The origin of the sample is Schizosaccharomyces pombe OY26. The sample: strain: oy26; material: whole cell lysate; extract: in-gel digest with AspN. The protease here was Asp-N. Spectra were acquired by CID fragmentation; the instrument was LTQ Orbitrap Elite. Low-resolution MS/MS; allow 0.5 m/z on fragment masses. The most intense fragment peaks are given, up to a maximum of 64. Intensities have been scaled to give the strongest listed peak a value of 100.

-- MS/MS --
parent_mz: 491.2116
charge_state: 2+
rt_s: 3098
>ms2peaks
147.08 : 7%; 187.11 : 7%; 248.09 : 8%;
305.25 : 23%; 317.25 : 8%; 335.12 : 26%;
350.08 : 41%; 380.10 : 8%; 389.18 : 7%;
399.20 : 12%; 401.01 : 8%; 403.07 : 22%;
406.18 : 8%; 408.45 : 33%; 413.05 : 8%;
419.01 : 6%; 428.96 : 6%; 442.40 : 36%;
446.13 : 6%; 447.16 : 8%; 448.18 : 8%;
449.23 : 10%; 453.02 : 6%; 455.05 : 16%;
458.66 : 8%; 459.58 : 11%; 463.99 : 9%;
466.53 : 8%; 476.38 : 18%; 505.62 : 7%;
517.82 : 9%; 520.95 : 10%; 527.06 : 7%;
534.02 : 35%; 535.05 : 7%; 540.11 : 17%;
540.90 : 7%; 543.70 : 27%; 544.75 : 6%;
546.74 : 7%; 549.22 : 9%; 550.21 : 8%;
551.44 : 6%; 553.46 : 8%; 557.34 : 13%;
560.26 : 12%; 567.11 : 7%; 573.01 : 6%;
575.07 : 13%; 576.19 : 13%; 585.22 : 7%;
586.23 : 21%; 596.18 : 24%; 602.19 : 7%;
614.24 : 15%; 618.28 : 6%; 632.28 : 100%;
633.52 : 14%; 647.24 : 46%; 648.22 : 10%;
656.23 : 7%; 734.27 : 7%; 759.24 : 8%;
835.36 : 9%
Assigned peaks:
y1 +Q: 147.08
y2 +T: 248.09
y3 +S: 335.12
y4 +A: 406.18
y6 +PE: 632.28
b2 +DA: 187.11
b3 +Y: 350.08
b4 +P: 447.16
b5 +E: 576.19
b6 +A: 647.24
b7 +S: 734.27
b8 +T: 835.36
y4-NH3: 389.18
y6-H2O: 614.24
b6 13C: 648.22
Candidates:
- DAYPEASTQ, 0.99
Modifications: none; Chemical formula: C41H60N10O18; Monoisotopic mass: 980.4087 Da; Share of listed intensity explained: 35%; Organism: Schizosaccharomyces pombe; Order not fixed by the main ion series: D1-A2